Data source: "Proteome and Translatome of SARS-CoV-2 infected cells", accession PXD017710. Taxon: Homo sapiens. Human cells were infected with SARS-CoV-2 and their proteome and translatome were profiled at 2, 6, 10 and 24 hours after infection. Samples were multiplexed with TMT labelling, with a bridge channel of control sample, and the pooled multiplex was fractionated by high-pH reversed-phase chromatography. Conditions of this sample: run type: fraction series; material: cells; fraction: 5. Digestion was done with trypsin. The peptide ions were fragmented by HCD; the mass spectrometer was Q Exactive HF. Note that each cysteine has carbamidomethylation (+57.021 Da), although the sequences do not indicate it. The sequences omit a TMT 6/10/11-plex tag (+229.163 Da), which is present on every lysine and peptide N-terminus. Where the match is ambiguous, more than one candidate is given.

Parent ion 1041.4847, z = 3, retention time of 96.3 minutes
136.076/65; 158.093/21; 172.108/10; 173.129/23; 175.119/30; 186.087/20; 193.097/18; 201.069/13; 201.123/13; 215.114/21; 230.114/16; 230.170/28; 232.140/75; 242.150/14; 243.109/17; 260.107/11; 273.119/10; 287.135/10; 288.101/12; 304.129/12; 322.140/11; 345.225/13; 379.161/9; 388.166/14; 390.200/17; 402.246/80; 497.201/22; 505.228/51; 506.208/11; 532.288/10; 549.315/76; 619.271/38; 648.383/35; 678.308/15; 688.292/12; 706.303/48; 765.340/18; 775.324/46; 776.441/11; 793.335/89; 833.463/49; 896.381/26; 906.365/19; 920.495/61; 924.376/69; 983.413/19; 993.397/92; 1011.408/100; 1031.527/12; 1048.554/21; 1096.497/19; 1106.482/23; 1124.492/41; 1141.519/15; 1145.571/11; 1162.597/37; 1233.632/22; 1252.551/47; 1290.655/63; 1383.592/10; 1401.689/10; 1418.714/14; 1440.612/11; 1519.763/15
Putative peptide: CDNSSMSLQMGYTQGANQSGQVFGLGR (99%)
Molecular formula: C125[13C]4H205N38[15N]O45S3; Theoretical neutral mass: 3121.4218 Da; Share of listed intensity explained: 93%; Cleavages seen: 26 of 26; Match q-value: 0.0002; Protein match: Calponin-2 (CNN2, Q99439); Species: Homo sapiens; Precursor neutral mass: 3121.432 Da; Stretches of unproven order: none
Assigned peaks: b7 1011.408, b7-H2O 993.397, b5 793.335, y4 402.246, y5 549.315, y2 232.140, b6 924.376, immonium Y 136.076, y13 1290.655, y9 920.495, b2 505.228, y8 833.463, b4 706.303, b9 1252.551, b5-H2O 775.324, b8 1124.492, b3 619.271, y11 1162.597, y6 648.383, y1 175.119, tag ion 230.170, a6 896.381, b8-H2O 1106.482, internal SL-CO 173.129, y12 1233.632, y1-NH3 158.093, y10 1048.554, y2-NH3 215.114, internal QG 186.087, a7 983.413, a8 1096.497, b6-H2O 906.365, a5 765.340, b1 390.200, internal NQ 243.109, internal TQ 230.114, y15 1519.763, a4 678.308, internal LQ 242.150, y14 1418.714, internal SL 201.123, y3 345.225, y10-NH3 1031.527, b4-H2O 688.292, internal GYT-H2O 304.129, b11 1440.612, internal QM 260.107, y11-NH3 1145.571, internal GYT 322.140, y7 776.441, internal TQG 287.135, internal QSG 273.119, y14-NH3 1401.689, y5-NH3 532.288, b10 1383.592